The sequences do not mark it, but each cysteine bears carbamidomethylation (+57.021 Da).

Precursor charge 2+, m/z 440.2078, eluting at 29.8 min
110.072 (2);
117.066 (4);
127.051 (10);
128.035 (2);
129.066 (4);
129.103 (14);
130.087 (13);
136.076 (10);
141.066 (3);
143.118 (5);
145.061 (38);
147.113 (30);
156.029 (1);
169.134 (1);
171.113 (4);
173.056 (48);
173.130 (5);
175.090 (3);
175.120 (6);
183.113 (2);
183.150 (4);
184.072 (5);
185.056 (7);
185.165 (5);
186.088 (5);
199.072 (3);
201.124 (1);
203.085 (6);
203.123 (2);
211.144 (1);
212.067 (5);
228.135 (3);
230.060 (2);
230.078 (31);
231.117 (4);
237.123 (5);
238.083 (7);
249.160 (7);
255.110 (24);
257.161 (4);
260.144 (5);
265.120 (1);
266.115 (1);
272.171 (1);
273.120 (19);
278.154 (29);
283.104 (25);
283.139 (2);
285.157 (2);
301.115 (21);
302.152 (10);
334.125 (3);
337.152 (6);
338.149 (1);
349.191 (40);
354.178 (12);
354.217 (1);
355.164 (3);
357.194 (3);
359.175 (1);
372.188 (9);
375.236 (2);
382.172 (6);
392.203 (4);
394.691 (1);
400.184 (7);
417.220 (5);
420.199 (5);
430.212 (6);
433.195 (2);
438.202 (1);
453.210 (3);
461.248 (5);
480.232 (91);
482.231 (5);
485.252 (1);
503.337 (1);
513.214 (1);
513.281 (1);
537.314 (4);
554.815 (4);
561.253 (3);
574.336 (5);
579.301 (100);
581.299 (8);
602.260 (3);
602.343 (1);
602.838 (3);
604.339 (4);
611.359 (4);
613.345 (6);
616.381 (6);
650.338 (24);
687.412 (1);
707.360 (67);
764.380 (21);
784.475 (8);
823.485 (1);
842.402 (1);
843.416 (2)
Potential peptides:
  N[Deamidated]GGAVMAMK (very high)
Chemical formula: C35H62N10O12S2
Calculated mass: 878.3990 Da
Precursor mass error: +2.3 ppm
Intensity explained: 73%
From protein: Proteasome subunit beta type-3 (PSMB3, P49720)
Position in protein: 7-15
Order not fixed by the main ion series: none
Matched peaks: 129.066 (internal GA) | 129.103 (y1-H2O) | 130.087 (y1-NH3) | 143.118 (internal AV-CO) | 145.061 (a2) | 147.113 (y1) | 156.029 (b2-NH3) | 171.113 (internal AV) | 173.056 (b2) | 175.090 (internal MA-CO) | 186.088 (internal GGA) | 203.085 (internal MA) | 203.123 (internal VM-CO) | 212.067 (b3-H2O) | 228.135 (internal GAV) | 230.078 (b3) | 231.117 (internal VM) | 260.144 (y2-H2O) | 273.120 (a4) | 278.154 (y2) | 283.104 (b4-H2O) | 285.157 (internal GGAV) | 301.115 (b4) | 302.152 (internal AVM) | 334.125 (internal MAM) | 349.191 (y3) | 359.175 (internal GAVM) | 372.188 (a5) | 382.172 (b5-H2O) | 400.184 (b5) | 433.195 (internal VMAM) | 480.232 (y4) | 513.214 (b6-H2O) | 579.301 (y5) | 602.260 (b7) | 650.338 (y6) | 707.360 (y7) | 764.380 (y8)

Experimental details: Sample source (organism): Homo sapiens. Which fragmentation method? HCD.